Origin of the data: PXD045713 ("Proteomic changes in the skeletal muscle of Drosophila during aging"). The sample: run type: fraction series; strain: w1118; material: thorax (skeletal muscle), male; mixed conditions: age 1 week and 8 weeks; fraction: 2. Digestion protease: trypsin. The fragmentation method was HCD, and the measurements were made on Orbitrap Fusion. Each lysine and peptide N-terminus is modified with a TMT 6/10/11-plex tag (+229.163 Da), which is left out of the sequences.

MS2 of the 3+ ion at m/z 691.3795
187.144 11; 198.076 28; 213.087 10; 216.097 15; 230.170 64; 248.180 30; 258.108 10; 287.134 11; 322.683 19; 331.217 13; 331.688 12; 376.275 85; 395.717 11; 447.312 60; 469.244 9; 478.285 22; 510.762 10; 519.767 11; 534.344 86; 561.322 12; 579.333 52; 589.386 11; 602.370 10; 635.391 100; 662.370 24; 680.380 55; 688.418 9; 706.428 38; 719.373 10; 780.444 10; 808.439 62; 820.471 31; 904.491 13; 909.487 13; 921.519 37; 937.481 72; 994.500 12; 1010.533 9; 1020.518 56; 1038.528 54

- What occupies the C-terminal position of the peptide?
  Lysine, symbol K.

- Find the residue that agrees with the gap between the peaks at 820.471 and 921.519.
  The spacing of 101.048 matches threonine (T), whose residue mass is 101.048.

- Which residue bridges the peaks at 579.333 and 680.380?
  The two peaks differ by 101.047; this matches threonine (T), residue mass 101.048.

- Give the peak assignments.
  376.275 (y1), 447.312 (y2), 534.344 (y3), 635.391 (y4), 706.428 (y5), 820.471 (y6), 921.519 (y7), 331.217 (b1), 478.285 (b2), 579.333 (b3), 680.380 (b4), 808.439 (b5), 937.481 (b6), 1038.528 (b7), 688.418 (y5-H2O), 904.491 (y7-NH3), 561.322 (b3-H2O), 662.370 (b4-H2O), 1020.518 (b7-H2O), 780.444 (a5), 909.487 (a6), 1010.533 (a7), 216.097 (TN internal), 258.108 (QE internal), 287.134 (TNA internal), 230.170 (tag ion)

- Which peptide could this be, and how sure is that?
  TFTTQETITNATSAK
Posterior probability: 0.99

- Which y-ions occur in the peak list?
  y1, y2, y3, y4, y5, y6 and y7.